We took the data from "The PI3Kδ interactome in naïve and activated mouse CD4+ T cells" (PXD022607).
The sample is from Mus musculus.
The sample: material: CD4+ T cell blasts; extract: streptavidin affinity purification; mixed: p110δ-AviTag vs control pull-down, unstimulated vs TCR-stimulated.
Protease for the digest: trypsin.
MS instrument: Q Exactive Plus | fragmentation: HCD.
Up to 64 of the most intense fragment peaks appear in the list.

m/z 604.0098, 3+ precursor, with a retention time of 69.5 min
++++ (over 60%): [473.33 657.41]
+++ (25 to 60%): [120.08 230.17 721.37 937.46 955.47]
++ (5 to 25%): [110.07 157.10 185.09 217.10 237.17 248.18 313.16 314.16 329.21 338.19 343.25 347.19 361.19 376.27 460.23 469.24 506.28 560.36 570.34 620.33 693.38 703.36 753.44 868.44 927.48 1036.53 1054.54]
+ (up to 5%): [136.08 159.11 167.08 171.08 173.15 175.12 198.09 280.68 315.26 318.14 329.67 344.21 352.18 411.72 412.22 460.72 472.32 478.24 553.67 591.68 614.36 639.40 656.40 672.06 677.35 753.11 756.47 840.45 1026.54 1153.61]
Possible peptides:
1. [TMT6plex]-IM[Dioxidation]NTFSVVPSPK[TMT6plex]: 90%
Modifications: a TMT 6/10/11-plex tag on the N-terminus, dioxidation on M2 and a TMT 6/10/11-plex tag on K12
Chemical formula: C76[13C]8H138N16[15N]2O23S
Mass error: -2.0 ppm
Share of listed intensity explained: 78%
Bond coverage: 11 of 11
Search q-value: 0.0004
Neutral mass: 1809.008 Da
Order not shown by the fragments: none
Fragment ions: 376.27 y1 | 473.33 y2 | 237.17 y2²⁺ | 560.36 y3 | 280.68 y3²⁺ | 657.41 y4 | 329.21 y4²⁺ | 756.47 y5 | 343.25 b1 | 506.28 b2 | 620.33 b3 | 721.37 b4 | 868.44 b5 | 955.47 b6 | 1054.54 b7 | 1153.61 b8 | 639.40 y4-H2O | 703.36 b4-H2O | 937.46 b6-H2O | 1036.53 b7-H2O | 315.26 a1 | 693.38 a4 | 840.45 a5 | 927.48 a6 | 1026.54 a7 | 157.10 int PS-CO | 167.08 int PS-H2O | 185.09 int PS | 120.08 F immonium | 230.17 cleaved tag